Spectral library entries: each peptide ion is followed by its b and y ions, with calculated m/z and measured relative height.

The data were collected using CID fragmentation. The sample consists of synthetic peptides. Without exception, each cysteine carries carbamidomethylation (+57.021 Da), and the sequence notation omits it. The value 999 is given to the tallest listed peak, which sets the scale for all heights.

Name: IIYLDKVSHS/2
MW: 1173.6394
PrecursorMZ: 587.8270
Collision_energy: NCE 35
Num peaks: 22
227.175 180 b2
243.109 70 y2
279.156 60 y5++
330.141 60 y3
336.669 30 y6++
390.239 220 b3
393.211 30 y7++
429.209 80 y4
466.776 60 b8++
474.743 999 y8++
503.323 100 b4
531.285 250 y9++
535.306 669 b9++
557.304 200 y5
618.350 100 b5
672.331 440 y6
746.445 60 b6
785.415 360 y7
845.513 110 b7
932.545 140 b8
948.479 919 y8
1061.563 10 y9

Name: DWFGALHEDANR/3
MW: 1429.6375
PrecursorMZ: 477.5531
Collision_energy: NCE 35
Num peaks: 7
302.114 150 b2
302.638 30 y5++
427.709 20 y7++
449.182 30 b3
463.228 10 y8++
491.739 170 y9++
565.273 999 y10++

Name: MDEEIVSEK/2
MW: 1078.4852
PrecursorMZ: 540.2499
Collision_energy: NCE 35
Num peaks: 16
247.075 360 b2
276.155 30 y2
363.187 679 y3
376.117 150 b3
417.216 20 y7++
462.256 490 y4
474.730 10 y8++
505.160 200 b4
575.340 420 y5
618.244 200 b5
704.383 390 y6
717.312 290 b6
804.344 20 b7
833.425 999 y7
933.387 30 b8
948.452 769 y8

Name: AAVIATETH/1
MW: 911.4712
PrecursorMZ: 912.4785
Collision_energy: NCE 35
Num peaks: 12
257.124 41 y2
355.234 387 b4
386.167 285 y3
426.271 387 b5
487.215 816 y4
527.319 326 b6
558.252 877 y5
656.361 530 b7
671.336 754 y6
757.409 999 b8
770.404 306 y7
841.441 41 y8

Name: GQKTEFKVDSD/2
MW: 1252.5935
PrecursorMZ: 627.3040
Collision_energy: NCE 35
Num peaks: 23
186.087 33 b2
221.077 55 y2
314.182 110 b3
336.104 55 y3
415.230 121 b4
420.193 22 y7++
435.172 44 y4
459.756 88 b8++
470.717 11 y8++
517.269 714 b9++
534.764 999 y9++
544.273 395 b5
560.785 351 b10++
563.267 296 y5
598.793 176 y10++
691.341 198 b6
710.336 373 y6
819.436 187 b7
839.378 241 y7
918.504 252 b8
940.426 801 y8
1033.531 88 b9
1068.521 176 y9

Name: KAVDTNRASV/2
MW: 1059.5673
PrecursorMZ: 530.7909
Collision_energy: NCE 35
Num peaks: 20
200.139 60 b2
205.118 20 y2
299.208 80 b3
315.166 20 b6++
393.217 80 b7++
414.235 420 b4
428.735 130 b8++
431.225 10 y8++
432.257 50 y4
472.251 420 b9++
515.282 30 b5
546.299 120 y5
629.325 30 b6
647.347 799 y6
762.374 599 y7
785.426 20 b7
856.464 30 b8
861.442 799 y8
932.480 999 y9
943.496 20 b9

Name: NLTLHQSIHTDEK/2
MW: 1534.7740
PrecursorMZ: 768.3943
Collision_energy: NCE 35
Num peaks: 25
276.155 285 y2
329.182 285 b3
391.182 143 y3
492.230 285 y4
547.765 285 y9++
573.307 143 b10++
579.325 285 b5
604.307 428 y10++
629.289 571 y5
630.820 571 b11++
654.831 714 y11++
695.341 856 b12++
707.383 571 b6
711.373 856 y12++
742.373 428 y6
794.416 285 b7
829.405 571 y7
907.500 285 b8
957.464 428 y8
1044.558 428 b9
1094.522 999 y9
1207.607 285 y10
1260.633 714 b11
1308.654 285 y11
1389.676 143 b12

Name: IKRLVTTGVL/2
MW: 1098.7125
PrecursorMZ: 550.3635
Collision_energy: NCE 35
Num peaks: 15
242.186 10 b2
389.239 20 y4
398.287 30 b3
406.771 30 b7++
435.282 70 b8++
484.816 999 b9++
490.287 30 y5
493.821 60 y9++
511.371 10 b4
610.440 110 b5
711.488 20 b6
812.535 20 b7
858.541 30 y8
869.557 40 b8
968.625 20 b9

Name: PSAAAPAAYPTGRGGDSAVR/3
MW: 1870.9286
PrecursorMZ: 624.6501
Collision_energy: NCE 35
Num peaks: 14
256.129 20 b3
327.166 30 b4
398.203 70 b5
432.257 30 y4
536.778 20 y11++
606.312 10 b13++
618.310 10 y12++
653.829 20 y13++
689.347 20 y14++
737.873 999 y15++
773.392 180 y16++
808.911 110 y17++
844.429 170 y18++
887.945 110 y19++

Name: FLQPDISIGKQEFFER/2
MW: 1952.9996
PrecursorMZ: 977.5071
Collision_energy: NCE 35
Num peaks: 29
389.218 50 b3
451.230 40 y3
598.298 80 y4
601.298 30 b5
620.820 10 y10++
677.362 150 y11++
714.382 60 b6
727.341 50 y5
734.875 30 y12++
783.402 999 y13++
801.414 20 b7
825.930 10 b14++
847.431 70 y14++
855.400 110 y6
890.451 10 b15++
903.973 50 y15++
914.498 40 b8
983.495 30 y7
1040.516 290 y8
1099.615 20 b10
1153.600 120 y9
1227.673 20 b11
1240.632 300 y10
1353.716 140 y11
1356.716 40 b12
1468.743 20 y12
1503.784 20 b13
1565.796 400 y13
1779.895 20 b15

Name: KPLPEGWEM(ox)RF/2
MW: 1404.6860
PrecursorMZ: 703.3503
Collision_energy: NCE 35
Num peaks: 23
226.155 90 b2
311.682 10 b6++
322.187 150 y2
339.239 220 b3
469.223 210 y3
485.708 20 y7++
534.234 569 y8++
542.760 10 b9++
565.334 150 b5
590.776 240 y9++
598.265 300 y4
620.811 330 b10++
622.356 50 b6
639.303 260 y10++
784.345 40 y5
808.435 30 b7
841.366 250 y6
937.478 300 b8
970.409 50 y7
1067.462 999 y8
1084.513 20 b9
1180.546 180 y9
1277.598 130 y10

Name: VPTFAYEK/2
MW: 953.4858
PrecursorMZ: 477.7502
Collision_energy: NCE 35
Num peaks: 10
197.128 70 b2
298.176 20 b3
379.690 40 y6++
428.216 999 y7++
439.219 20 y3
510.256 50 y4
657.324 70 y5
758.372 230 y6
808.388 20 b7
855.425 130 y7

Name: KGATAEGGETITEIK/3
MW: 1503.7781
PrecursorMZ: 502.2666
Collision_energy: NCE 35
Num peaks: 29
147.113 10 y1
215.126 10 b5++
260.197 130 y2
279.648 20 b6++
302.189 30 y5++
308.158 20 b7++
336.669 30 b8++
352.713 120 y6++
358.208 10 b4
389.239 70 y3
401.190 140 b9++
417.234 30 y7++
429.246 70 b5
445.745 20 y8++
451.714 190 b10++
474.256 60 y9++
490.287 999 y4
508.256 30 b11++
558.288 180 b6
603.371 130 y5
615.310 80 b7
623.302 50 b13++
660.338 10 y13++
672.331 50 b8
679.844 260 b14++
704.419 110 y6
801.374 80 b9
833.461 10 y7
902.421 40 b10